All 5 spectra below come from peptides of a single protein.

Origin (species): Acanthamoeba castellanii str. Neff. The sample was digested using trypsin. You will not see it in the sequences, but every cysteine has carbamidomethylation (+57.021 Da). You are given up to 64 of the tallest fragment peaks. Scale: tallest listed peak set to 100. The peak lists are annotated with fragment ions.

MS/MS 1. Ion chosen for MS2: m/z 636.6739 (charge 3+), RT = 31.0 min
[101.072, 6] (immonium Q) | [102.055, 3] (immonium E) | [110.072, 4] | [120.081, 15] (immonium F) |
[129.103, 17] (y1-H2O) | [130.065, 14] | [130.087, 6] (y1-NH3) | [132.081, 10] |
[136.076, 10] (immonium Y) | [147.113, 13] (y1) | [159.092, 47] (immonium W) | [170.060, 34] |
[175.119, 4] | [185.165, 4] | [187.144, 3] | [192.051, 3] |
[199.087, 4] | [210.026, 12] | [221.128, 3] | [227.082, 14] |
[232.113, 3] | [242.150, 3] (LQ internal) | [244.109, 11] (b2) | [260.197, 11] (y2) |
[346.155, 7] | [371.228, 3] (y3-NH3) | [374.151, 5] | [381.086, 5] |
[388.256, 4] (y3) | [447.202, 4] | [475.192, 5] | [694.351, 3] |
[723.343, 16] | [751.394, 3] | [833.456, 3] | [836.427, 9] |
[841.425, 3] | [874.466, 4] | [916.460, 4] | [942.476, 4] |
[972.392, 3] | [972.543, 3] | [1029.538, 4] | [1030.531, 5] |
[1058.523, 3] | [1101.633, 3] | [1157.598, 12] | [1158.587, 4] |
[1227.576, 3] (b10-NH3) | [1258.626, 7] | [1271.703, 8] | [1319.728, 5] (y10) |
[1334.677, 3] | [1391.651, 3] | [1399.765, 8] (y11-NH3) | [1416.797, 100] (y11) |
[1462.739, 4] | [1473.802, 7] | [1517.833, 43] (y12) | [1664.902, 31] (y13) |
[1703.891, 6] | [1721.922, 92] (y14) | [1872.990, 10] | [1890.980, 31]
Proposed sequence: WGFTPLQREEYLQLK [99%]

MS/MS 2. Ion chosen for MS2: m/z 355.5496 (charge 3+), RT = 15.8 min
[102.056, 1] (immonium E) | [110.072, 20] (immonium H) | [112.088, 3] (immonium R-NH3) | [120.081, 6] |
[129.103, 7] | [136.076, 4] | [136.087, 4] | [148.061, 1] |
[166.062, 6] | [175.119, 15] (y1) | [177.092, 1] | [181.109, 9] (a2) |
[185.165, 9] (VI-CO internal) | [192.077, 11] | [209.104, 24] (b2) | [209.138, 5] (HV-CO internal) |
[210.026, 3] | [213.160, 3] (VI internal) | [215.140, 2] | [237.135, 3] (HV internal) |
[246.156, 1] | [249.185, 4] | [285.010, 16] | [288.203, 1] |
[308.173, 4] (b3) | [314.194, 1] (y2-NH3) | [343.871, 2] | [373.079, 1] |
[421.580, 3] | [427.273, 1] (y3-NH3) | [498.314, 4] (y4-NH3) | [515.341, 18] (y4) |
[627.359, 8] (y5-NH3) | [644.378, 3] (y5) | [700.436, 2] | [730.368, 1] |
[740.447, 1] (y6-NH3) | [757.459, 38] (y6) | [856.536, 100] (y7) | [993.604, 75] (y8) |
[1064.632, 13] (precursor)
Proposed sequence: AHVIEALRR [99%]

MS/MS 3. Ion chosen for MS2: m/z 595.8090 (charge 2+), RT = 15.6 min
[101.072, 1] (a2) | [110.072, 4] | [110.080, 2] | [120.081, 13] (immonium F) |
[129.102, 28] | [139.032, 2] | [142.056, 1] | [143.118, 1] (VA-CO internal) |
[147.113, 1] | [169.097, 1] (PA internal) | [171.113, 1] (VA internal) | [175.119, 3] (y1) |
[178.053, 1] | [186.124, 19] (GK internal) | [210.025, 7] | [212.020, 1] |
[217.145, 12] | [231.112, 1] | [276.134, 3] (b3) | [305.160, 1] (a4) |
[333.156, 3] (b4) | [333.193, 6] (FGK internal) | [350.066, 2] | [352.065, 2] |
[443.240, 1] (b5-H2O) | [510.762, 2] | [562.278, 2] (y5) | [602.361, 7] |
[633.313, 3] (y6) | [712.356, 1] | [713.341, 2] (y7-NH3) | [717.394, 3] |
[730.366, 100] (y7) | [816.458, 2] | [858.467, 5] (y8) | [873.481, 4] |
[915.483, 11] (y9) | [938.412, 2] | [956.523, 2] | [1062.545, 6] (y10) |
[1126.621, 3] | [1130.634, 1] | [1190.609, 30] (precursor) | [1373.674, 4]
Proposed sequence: GAFGKPAGCVAR [99%]

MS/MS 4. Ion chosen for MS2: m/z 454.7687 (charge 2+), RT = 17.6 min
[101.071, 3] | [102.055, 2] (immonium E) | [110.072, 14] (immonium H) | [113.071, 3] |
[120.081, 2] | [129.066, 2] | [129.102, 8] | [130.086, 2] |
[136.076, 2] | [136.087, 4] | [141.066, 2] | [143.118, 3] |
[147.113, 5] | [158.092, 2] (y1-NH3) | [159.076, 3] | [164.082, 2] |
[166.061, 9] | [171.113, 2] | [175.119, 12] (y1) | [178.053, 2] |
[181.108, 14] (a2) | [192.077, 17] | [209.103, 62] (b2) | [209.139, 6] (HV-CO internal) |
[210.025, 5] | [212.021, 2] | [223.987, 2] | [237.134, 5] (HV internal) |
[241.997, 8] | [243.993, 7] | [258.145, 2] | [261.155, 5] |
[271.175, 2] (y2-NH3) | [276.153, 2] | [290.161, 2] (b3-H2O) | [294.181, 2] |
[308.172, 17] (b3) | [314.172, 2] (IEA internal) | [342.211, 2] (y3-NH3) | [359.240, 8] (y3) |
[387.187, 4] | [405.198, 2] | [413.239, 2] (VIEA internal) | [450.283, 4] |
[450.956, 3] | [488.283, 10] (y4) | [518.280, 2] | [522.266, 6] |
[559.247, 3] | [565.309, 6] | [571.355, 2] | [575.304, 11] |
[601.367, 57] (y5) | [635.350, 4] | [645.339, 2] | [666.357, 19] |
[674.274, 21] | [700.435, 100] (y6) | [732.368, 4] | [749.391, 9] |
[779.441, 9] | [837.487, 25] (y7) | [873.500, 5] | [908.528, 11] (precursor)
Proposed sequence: AHVIEALR [99%]

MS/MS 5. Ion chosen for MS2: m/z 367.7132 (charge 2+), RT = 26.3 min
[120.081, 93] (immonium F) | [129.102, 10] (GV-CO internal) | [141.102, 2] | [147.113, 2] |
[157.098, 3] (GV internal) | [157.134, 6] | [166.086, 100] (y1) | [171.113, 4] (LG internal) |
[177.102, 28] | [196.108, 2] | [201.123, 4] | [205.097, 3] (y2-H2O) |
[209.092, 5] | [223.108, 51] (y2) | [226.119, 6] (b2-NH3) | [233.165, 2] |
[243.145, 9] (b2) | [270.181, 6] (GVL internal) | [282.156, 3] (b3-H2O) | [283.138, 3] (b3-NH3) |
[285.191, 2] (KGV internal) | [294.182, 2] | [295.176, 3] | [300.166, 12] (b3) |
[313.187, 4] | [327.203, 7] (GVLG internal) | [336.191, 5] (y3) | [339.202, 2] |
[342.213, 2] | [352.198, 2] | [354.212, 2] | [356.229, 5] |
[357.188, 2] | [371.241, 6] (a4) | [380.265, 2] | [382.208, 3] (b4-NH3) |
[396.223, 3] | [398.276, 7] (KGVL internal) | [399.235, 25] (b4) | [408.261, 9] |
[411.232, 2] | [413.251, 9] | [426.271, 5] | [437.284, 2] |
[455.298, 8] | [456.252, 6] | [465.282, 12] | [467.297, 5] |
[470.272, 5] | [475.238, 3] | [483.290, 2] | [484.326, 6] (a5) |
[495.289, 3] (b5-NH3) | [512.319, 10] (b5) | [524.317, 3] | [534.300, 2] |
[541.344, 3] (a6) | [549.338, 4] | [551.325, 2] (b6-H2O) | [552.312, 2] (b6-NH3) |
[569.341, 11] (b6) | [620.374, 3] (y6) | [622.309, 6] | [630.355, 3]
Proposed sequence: NKGVLGF [99%]

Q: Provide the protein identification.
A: Ribosomal protein L10, putative (ACA1_061530, L8GXX4).

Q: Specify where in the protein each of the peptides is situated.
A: GAFGKPAGCVAR (117-128), AHVIEALR (146-153), AHVIEALRR (146-154), WGFTPLQREEYLQLK (171-185), NKGVLGF (202-208).

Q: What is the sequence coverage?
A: Residue count: 43 covered of 208 total (21%).